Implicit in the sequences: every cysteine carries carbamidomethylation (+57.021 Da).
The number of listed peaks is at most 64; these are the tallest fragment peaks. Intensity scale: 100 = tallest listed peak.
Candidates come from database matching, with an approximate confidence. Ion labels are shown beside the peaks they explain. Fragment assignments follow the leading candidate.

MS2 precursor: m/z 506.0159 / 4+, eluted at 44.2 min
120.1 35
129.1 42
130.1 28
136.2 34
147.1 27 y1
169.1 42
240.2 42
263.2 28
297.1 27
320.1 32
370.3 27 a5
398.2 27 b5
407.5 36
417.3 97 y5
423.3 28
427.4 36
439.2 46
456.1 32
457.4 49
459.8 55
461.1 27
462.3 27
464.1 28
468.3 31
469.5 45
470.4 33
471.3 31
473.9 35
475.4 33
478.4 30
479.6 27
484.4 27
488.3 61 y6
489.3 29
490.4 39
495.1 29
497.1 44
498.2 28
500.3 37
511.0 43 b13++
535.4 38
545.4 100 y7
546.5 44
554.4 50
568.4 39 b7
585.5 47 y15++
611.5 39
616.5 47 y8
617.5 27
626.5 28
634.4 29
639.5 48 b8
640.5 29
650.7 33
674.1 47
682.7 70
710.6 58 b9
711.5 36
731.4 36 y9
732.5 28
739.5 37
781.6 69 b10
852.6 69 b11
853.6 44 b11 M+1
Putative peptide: VPSGGVAAAAAPAAGAADAGAGAAAK
Confidence in the match: high
Competing matches: none close
Chemical formula: C85H141N27O30 | Precursor error: +0.4 ppm | Protein's organism: Toxoplasma gondii | Observed mass: 2020.034 Da

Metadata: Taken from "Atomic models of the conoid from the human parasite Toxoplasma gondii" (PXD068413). The origin of the sample is Toxoplasma gondii. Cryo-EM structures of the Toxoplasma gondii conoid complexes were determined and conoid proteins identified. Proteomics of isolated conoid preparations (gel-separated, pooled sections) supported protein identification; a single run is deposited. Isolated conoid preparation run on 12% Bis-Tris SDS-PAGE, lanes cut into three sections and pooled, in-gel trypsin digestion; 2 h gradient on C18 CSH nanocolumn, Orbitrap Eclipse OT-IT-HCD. Digest: trypsin. Instrument of acquisition: Orbitrap Eclipse. Low-resolution MS/MS; allow 0.5 m/z on fragment masses.